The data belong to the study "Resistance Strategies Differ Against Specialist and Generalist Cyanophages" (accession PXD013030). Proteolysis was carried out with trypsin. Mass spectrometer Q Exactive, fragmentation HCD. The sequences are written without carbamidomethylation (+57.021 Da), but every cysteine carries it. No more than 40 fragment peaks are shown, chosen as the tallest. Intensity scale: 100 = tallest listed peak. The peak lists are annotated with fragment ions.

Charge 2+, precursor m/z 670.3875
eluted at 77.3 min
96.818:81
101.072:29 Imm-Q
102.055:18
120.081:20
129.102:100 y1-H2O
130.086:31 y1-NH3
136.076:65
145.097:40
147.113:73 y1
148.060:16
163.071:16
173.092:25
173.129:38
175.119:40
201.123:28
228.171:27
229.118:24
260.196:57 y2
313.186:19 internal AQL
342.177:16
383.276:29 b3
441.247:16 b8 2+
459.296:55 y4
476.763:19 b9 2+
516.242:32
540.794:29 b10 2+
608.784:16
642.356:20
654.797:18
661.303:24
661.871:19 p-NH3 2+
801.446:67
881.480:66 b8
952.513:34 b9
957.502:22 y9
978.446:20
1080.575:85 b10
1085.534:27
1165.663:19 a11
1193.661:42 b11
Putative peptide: LLRPQASDAQLK - 90%
Modified residues: none
Error: -1.1 ppm
Backbone bonds with an ion: 5 of 11